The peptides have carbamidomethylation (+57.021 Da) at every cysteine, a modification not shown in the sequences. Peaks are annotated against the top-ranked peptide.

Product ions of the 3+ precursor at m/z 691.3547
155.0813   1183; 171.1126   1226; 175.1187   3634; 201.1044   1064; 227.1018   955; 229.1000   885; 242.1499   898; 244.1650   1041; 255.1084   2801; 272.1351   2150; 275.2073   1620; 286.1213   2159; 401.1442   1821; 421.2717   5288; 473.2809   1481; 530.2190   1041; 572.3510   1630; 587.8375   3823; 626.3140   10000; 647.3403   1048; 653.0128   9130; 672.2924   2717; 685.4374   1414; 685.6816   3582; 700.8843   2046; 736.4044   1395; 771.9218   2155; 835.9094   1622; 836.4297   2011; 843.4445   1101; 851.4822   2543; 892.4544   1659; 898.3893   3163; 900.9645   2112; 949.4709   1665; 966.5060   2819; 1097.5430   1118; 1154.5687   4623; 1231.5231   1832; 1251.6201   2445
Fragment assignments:
- 175.1187: y1 +R
- 473.2809: y4 +AIN
- 572.3510: y5 +V
- 685.4374: y6 +L
- 421.2717: y7(2+) +R
- 587.8375: y10(2+) +FAD
- 700.8843: y12(2+) +PE
- 736.4044: y13(2+) +A
- 771.9218: y14(2+) +A
- 900.9645: y16(2+) +EE
- 653.0128: y17(3+) +R
- 272.1351: b2 +DR
- 530.2190: b4 +EE
- 672.2924: b6 +AA
- 898.3893: b8 +PE
- 1231.5231: b11 +FAD
- 835.9094: b15(2+)
- 892.4544: b16(2+) +I
- 949.4709: b17(2+) +N
- 255.1084: b2-NH3
- 685.6816: p-NH3(3+)
- 171.1126: int. VA
- 227.1018: int. PE
Potential peptides: {"DREEAAPEFADRLVAINR": "confident, 99%"}
Modifications: none
Monoisotopic mass: 2071.0447 Da
Precursor error: -1.2 ppm
Matched intensity: 60%
Bond coverage: 13 of 17
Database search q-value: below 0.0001
Species: Ruegeria pomeroyi
Order taken from the database: P7-E8, F9-D11

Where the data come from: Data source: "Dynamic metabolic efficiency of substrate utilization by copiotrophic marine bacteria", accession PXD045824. Species in the dataset: Alteromonas macleodii and Ruegeria pomeroyi DSS-3. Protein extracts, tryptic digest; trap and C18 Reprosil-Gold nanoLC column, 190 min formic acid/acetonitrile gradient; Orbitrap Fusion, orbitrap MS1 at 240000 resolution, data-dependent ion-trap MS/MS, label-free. Conditions of this sample: strain: DSS-3; material: cells; medium: glucose + acetate. Enzyme: trypsin. Measured on Orbitrap Fusion.